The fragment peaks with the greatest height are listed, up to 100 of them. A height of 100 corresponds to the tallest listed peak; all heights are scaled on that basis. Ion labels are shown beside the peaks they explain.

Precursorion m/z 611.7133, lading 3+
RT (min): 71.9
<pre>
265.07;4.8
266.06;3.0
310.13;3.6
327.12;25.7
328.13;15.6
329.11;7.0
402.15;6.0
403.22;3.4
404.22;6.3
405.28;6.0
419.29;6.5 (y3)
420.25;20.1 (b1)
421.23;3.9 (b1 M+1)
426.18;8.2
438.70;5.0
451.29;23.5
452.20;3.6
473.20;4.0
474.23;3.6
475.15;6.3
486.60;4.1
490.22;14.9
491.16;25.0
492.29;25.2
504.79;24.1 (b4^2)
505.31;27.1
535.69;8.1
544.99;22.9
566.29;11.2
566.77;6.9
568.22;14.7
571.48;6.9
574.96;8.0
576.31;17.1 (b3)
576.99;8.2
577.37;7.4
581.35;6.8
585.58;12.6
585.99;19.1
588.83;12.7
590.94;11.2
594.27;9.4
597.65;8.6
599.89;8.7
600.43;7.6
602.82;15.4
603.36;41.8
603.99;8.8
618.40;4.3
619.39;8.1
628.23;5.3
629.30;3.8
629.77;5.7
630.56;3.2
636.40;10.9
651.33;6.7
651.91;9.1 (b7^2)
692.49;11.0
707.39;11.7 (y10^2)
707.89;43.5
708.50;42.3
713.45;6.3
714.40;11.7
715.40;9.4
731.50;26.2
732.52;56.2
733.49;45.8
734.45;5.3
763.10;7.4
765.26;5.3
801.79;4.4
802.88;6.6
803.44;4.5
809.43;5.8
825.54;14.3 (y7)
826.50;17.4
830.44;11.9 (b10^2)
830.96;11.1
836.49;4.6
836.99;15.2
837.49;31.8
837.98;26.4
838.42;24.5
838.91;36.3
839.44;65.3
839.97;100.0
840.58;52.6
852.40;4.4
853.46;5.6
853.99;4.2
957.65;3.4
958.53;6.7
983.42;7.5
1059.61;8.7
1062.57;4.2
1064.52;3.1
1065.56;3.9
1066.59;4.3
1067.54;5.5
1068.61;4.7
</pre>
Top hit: (tmtpro)-DGVK(tmtpro)PPVIPFR - 90%
Modifications: a TMTpro tag on the N-terminus and a TMTpro tag on K4
Molecular formula: C74[13C]14H143N17[15N]4O20
Monoisotopic mass: 1832.1169 Da
Matched intensity: 8%
Cleavages seen: 6 of 10
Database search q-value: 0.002
Source protein: Peptidase M14 domain-containing protein (KY5_2482, A0A291Q6T9)
Position in protein: 332-342
Measured neutral mass: 1832.118 Da
Order not fixed by the main ion series: G2-V3, P5-V7, P9-F10

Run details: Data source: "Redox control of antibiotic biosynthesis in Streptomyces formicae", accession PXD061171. Species of origin: Streptomyces formicae. Recorded for this sample: material: whole-cell biomass; medium: SFM agar; time: 5 days growth. Peptides were produced with trypsin as the protease. Precursors were fragmented using CID; instrument: Orbitrap Eclipse. MS2 resolution: low (0.5 m/z tolerance).